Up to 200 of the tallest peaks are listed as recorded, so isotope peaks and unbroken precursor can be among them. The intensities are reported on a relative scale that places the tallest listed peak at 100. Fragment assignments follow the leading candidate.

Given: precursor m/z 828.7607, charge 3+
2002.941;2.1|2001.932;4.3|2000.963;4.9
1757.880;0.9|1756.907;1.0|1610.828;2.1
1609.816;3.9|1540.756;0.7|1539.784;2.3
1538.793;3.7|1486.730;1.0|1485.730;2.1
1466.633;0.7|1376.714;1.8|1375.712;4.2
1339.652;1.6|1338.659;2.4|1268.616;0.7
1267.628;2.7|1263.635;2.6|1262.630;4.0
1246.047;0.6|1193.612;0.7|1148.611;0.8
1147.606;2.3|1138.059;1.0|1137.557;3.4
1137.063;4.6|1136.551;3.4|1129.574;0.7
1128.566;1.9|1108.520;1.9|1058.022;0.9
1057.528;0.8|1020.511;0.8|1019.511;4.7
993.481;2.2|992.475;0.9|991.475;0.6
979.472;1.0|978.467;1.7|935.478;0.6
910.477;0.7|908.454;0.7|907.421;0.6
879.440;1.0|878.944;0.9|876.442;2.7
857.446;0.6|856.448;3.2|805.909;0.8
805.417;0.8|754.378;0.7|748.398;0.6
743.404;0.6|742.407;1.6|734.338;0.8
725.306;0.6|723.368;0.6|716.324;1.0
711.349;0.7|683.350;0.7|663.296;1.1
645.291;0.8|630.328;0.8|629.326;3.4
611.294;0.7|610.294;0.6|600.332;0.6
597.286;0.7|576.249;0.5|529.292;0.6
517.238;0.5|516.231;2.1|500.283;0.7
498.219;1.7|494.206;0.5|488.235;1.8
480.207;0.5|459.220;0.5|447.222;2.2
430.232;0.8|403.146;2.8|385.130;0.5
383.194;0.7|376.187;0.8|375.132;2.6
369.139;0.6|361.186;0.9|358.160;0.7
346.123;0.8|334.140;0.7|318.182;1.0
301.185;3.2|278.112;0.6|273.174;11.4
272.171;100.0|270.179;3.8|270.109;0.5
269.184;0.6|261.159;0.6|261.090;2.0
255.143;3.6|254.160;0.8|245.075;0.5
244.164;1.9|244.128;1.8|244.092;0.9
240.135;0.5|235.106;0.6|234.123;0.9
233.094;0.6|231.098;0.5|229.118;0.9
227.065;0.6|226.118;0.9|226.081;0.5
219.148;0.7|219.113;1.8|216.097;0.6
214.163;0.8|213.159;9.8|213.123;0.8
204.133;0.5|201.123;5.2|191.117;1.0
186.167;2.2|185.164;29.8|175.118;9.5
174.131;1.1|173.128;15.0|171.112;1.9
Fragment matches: y_1 = 175.118, y_2 = 272.171, y_4 = 500.283, y_5 = 629.326, y_6 = 742.407, y_7 = 856.448, y_8 = 1019.511, y_9 = 1147.606, y_10 = 1262.630, y_11 = 1375.712, y_13 = 1609.816, y_13 2+ = 805.417, y_14 2+ = 878.944, y_15 2+ = 935.478, y_17 2+ = 1057.528, y_19 2+ = 1136.551, b_2 = 213.159, b_3 = 270.179, y_2-H2O = 254.160, y_2-NH3 = 255.143, b_6-H2O = 597.286, b_14-H2O 2+ = 805.909, a_2 = 185.164, internal LG = 171.112, internal FA-CO = 191.117, internal DL-CO = 201.123, internal FA = 219.113, internal ED-H2O = 227.065, internal DL = 229.118, internal TE = 231.098, internal AY = 235.106, internal DK = 244.128, internal ED = 245.075, internal LF = 261.159, internal YN = 278.112, internal TED = 346.123, internal EDL = 358.160, internal DLF = 376.187, internal GTED = 403.146, internal DLFA = 447.222, a_2 iso1 = 186.167, b_2 iso1 = 214.163, y_2 iso1 = 273.174, y_5 iso1 = 630.328, y_6 iso1 = 743.404, y_7 iso1 = 857.446, y_14 2+ iso1 = 879.440, y_8 iso1 = 1020.511, y_17 2+ iso1 = 1058.022, y_9 iso1 = 1148.611, y_10 iso1 = 1263.635, y_11 iso1 = 1376.714, y_13 iso1 = 1610.828
Peptide call: VLGTEDLFAYLDKYNIELDPR
Assignment confidence: 0.99
Competing matches: n/a
Formula: C114H174N26O36
Calculated monoisotopic mass: 2483.2584 Da
Protein match: Casein kinase II subunit alpha (5575837, Q16N28)
Position in protein: 246-266
Species: Aedes aegypti
Neutral mass: 2483.260 Da
Order not fixed by the main ion series: V1-L2, E5-D6, A9-Y10, L18-D19

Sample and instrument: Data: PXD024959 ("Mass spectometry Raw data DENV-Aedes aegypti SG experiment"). The study covers Aedes aegypti and Dengue virus. Peptides were produced with trypsin as the protease.